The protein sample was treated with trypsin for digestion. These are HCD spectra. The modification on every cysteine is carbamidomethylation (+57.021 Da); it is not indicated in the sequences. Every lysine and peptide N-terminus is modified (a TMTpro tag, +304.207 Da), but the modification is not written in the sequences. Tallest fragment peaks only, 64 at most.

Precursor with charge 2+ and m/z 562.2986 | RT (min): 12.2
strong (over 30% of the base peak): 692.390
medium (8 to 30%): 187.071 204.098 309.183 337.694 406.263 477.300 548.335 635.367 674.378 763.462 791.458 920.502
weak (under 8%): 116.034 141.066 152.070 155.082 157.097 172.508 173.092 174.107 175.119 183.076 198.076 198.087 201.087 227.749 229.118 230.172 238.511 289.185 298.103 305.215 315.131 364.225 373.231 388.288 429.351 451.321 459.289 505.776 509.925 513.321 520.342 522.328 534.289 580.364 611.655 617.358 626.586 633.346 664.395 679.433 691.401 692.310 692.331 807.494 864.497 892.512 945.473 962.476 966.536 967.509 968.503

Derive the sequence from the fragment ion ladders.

With a charge of 2+, the precursor at m/z 562.2986 amounts to 1122.583 Da as a neutral molecule.

Take a proton (1.007) as the start and read the b series from the N-terminus:
b1 406.263: +405.256 = T with the terminal +304.21
b2 477.300: +71.037 = A
b3 548.335: +71.035 = A
b4 635.367: +87.032 = S
b5 692.390: +57.023 = G
b6 791.458: +99.068 = V
b7 920.502: +129.044 = E
Remainder from the last b ion to MH+ minus water: 185.08 = possibly A + N, or G + Q (order not shown)

These singly charged ions give only part of the sequence: TAASGVE[185.08 Da].

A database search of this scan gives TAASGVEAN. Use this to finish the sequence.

- AN: calculated 185.080, observed 185.08
Calculated mass 1122.584 Da; observed 1122.583 Da.

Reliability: 99%
Fragment matches: y2 (204.098); b1 (406.263); b2 (477.300); b3 (548.335); b4 (635.367); b5 (692.390); b6 (791.458); b7 (920.502); y1-NH3 (116.034); y2-NH3 (187.071); y3-H2O (315.131); b2-H2O (459.289); b4-H2O (617.358); b5-H2O (674.378); a3 (520.342); a5 (664.395); a6 (763.462); a7 (892.512); int. GV (157.097); int. EA-CO (173.092); int. EA-H2O (183.076); int. EA (201.087); int. VE (229.118); whole tag (305.215)